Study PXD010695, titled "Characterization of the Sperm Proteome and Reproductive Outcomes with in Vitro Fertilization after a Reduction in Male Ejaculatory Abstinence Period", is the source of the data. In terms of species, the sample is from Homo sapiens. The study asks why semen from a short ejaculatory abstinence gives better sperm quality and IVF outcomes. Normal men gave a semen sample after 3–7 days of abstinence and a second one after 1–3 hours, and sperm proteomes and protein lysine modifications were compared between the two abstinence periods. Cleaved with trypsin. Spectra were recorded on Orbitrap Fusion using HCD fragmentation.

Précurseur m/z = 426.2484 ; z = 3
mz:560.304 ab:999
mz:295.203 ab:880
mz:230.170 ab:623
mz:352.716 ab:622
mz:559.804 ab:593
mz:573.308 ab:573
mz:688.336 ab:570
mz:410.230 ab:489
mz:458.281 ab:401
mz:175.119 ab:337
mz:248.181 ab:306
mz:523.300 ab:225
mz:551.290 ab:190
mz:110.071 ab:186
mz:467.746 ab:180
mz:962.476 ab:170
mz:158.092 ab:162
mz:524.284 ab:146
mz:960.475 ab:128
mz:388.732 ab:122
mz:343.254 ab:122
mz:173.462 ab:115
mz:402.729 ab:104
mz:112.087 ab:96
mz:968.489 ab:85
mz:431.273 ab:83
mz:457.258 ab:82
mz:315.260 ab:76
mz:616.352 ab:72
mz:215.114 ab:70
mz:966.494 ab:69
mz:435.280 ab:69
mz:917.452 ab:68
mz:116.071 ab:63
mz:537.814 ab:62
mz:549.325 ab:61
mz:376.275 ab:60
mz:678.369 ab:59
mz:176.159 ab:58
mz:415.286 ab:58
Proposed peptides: {"[TMT6plex]-IDDDK[TMT6plex]GR": "99%"}
Molecular formula: C48[13C]8H95N13[15N]2O18; Precursor mass error: +3.5 ppm; Matched intensity: 59%; Cleavages seen: 6 of 6; Protein: Phosphorylase b kinase regulatory subunit beta (PHKB, Q93100); Taxon: Homo sapiens; Residues whose order the peaks leave open: none
Annotated peaks:
112.087,R-NH3 immonium
158.092,y1-NH3
175.119,y1
215.114,y2-NH3
230.170,whole tag
295.203,y3^2+
315.260,a1
343.254,b1
352.716,y4^2+
410.230,y5^2+
415.286,internal-K[TMT6plex]G
458.281,b2
467.746,y6^2+
523.300,b5^2+
573.308,b3
688.336,b4
917.452,y6-NH3